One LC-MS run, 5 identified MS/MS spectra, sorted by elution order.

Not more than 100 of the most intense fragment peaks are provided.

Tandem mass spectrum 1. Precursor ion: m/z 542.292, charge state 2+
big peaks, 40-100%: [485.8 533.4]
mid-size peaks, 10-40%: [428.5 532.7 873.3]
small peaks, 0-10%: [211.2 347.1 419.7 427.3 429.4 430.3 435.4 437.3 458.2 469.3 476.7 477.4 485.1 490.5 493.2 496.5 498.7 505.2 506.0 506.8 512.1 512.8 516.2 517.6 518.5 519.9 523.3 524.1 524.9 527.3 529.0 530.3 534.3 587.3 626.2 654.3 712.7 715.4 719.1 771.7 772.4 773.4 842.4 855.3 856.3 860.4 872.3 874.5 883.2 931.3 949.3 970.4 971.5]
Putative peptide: IPTGQEYAAK[Label:13C(6)] (confident, 99%)
Mods: a heavy SILAC label on K10
Calculated mass: 1082.5704 Da
Explained intensity: 70%
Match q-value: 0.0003
Neutral mass: 1082.569 Da
Residues the ladder does not order: G4-Q5, Y7-K10
Ions assigned:
485.8  y9++
533.4  prec-H2O++
428.5  y8-H2O++
873.3  y8
772.4  y7
970.4  y9
856.3  y8-NH3
476.7  y9-H2O++
458.2  y4
437.3  y8++
587.3  y5
211.2  b2
874.5  y8 13C
971.5  y9 13C
773.4  y7 13C

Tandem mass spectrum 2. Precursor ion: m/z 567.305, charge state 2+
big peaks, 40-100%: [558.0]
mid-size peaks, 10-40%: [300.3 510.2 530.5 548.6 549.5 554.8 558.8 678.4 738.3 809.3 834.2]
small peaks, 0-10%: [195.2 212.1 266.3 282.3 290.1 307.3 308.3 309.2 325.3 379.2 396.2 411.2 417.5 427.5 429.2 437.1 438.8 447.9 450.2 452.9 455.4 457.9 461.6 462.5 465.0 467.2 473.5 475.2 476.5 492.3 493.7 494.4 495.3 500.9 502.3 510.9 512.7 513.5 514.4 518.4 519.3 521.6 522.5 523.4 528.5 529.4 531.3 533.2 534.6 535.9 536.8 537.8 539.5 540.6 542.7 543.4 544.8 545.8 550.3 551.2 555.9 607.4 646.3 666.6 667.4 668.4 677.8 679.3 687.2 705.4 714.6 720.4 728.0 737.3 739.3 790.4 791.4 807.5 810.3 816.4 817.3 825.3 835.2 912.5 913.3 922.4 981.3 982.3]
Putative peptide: NPLAATHEFK[Label:13C(6)] (confident, 99%)
Mods: a heavy SILAC label on K10
Calculated mass: 1132.5972 Da
Explained intensity: 50%
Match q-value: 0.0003
Neutral mass: 1132.595 Da
Residues the ladder does not order: T6-H7
Ions assigned:
558.0  prec-H2O++
809.3  y7
738.3  y6
834.2  b8
510.2  y9++
300.3  y2
461.6  y8++
981.3  b9
307.3  b3-H2O
667.4  y5
922.4  y8
212.1  b2
396.2  b4
379.2  b4-NH3
835.2  b8 13C
810.3  y7 13C
450.2  b5-NH3
739.3  y6 13C
429.2  y3
411.2  y3-H2O
687.2  b7-H2O
467.2  b5
705.4  b7
817.3  b8-NH3
816.4  b8-H2O
982.3  b9 13C
668.4  y5 13C

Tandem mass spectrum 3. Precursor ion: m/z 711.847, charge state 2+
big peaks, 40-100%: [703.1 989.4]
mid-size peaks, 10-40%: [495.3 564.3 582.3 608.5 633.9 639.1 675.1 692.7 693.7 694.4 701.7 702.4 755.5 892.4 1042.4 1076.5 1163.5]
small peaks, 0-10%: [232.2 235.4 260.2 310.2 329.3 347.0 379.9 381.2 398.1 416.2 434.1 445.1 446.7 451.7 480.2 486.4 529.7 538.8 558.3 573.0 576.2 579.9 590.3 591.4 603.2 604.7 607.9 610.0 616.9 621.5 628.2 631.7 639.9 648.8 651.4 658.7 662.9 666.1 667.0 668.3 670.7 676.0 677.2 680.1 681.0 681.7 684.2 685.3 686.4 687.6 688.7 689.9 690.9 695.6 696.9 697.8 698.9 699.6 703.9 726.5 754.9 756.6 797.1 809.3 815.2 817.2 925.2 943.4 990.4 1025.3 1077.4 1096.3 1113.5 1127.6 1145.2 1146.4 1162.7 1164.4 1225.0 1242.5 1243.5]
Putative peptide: C[Carbamidomethyl]VSSPHFQVAER[Label:13C(6)] (confident, 99%)
Mods: carbamidomethylation on C1 and a heavy SILAC label on R12
Calculated mass: 1421.6817 Da
Explained intensity: 52%
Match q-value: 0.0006
Neutral mass: 1421.679 Da
Residues the ladder does not order: C1-V2, F7-Q8
Ions assigned:
703.1  prec-H2O++
989.4  y8
1163.5  y10
495.3  y8++
582.3  y10++
755.5  y6
1076.5  y9
1042.4  b9
892.4  y7
381.2  y3
446.7  y7++
668.3  b6
480.2  y4
232.2  a2
1242.5  b11
943.4  b8
990.4  y8 13C
1113.5  b10
1164.4  y10 13C
434.1  b4
590.3  y5-H2O
1025.3  b9-NH3
310.2  y2
756.6  y6 13C
1243.5  b11 13C
1077.4  y9 13C

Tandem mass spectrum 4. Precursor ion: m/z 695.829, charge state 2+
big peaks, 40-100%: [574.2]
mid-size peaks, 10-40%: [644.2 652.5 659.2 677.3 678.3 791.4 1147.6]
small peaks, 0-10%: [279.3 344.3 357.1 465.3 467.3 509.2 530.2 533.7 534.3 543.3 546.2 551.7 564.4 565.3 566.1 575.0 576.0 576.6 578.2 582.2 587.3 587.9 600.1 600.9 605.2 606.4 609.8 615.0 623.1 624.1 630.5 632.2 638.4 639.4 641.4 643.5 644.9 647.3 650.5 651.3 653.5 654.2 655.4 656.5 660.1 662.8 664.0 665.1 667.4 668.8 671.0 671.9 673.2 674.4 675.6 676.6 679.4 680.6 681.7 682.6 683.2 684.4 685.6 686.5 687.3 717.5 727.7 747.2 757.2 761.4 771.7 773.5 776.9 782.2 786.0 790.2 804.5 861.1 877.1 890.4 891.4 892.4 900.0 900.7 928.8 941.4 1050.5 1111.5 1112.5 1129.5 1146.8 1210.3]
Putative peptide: DGAPC[Carbamidomethyl]VFGGSVYR[Label:13C(6)] (confident, 99%)
Mods: carbamidomethylation on C5 and a heavy SILAC label on R13
Calculated mass: 1389.6443 Da
Explained intensity: 41%
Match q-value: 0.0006
Neutral mass: 1389.643 Da
Residues the ladder does not order: D1-G2, P4-C5, S10-V11, Y12-R13
Ions assigned:
574.2  y10++
791.4  y7
644.2  y6
1147.6  y10
686.5  prec-H2O++
609.8  y11++
587.3  y5
600.1  b6
747.2  b7
530.2  y4
890.4  y8
1129.5  y10-H2O
344.3  y2
600.9  b6 13C
891.4  y8 13C

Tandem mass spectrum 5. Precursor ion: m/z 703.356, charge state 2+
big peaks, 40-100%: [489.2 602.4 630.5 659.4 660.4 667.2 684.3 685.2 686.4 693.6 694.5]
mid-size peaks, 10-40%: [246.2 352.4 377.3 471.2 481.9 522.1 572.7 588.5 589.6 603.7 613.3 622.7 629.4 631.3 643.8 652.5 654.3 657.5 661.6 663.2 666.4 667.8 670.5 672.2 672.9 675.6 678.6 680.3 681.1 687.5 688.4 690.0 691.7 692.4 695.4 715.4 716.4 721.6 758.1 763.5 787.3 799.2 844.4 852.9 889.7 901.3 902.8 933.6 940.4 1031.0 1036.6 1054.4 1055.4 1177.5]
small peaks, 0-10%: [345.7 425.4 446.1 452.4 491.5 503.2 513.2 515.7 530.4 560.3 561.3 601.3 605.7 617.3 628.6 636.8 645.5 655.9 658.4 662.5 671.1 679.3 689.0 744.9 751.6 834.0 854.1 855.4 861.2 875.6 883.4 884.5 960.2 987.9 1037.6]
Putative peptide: NNFEWILHGNR[Label:13C(6)] (confident, 99%)
Mods: a heavy SILAC label on R11
Calculated mass: 1404.6994 Da
Explained intensity: 15%
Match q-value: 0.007
Neutral mass: 1404.697 Da
Residues the ladder does not order: F3-W5, G9-R11
Ions assigned:
489.2  y4
602.4  y5
715.4  y6
589.6  y9++
787.3  b6-NH3
1177.5  y9
1054.4  b8
352.4  y3
1055.4  b8 13C
716.4  y6 13C
1036.6  b8-H2O
471.2  y4-H2O
883.4  y7-H2O

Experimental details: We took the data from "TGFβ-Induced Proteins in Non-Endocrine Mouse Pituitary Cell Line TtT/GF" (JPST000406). Taxon: Mus musculus. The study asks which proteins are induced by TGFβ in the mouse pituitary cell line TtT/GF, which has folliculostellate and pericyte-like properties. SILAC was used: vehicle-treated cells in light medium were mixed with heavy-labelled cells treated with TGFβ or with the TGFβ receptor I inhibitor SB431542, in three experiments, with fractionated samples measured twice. Sample conditions: strain: TtT/GF; material: cultured cells; silac mix: vehicle (light) and TGFβ (heavy); fraction: fraction 13. Proteolytic enzyme: trypsin. Instrument: LTQ Orbitrap. Low-resolution MS/MS; allow 0.5 m/z on fragment masses.